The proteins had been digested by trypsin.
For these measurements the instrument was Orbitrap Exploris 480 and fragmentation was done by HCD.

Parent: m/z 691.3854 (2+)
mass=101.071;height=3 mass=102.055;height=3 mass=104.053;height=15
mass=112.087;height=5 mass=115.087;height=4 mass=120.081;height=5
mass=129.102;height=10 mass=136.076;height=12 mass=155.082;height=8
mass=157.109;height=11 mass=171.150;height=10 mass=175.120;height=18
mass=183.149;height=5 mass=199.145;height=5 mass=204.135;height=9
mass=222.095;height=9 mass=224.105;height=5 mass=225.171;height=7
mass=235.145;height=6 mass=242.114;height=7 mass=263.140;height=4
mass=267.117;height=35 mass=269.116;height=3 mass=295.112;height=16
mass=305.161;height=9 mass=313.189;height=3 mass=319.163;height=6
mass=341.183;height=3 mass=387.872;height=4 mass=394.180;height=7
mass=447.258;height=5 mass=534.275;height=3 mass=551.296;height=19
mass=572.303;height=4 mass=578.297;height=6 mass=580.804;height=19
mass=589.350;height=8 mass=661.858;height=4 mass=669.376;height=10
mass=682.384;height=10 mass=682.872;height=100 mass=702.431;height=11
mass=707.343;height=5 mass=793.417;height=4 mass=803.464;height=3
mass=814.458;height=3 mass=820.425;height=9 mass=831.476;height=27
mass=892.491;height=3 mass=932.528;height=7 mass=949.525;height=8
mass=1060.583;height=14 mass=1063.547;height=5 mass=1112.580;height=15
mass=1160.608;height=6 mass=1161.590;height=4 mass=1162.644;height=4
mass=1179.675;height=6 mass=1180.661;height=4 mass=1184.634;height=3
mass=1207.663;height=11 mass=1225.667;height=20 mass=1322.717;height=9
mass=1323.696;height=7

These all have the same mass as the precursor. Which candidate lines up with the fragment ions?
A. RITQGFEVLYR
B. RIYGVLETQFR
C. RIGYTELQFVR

Answer B: RIYGVLETQFR. b and y ions matched: 4 for A, 13 for B and 5 for C.

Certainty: near certain, 99%
Matched peaks:
imm(Q): 101.071
imm(E): 102.055
imm(R-NH3): 112.087
imm(F): 120.081
imm(Y): 136.076
y1-H2O+: 157.109
y1+: 175.120
y2-NH3+: 305.161
y4-NH3+: 534.275
y4+: 551.296
b5+: 589.350
precursor-H2O++: 682.384
precursor-NH3++: 682.872
b6+: 702.431
y6+: 793.417
b7-NH3+: 814.458
b7+: 831.476
y7+: 892.491
b8+: 932.528
y8+: 949.525
b9+: 1060.583
y9+: 1112.580
b10+: 1207.663
y10+: 1225.667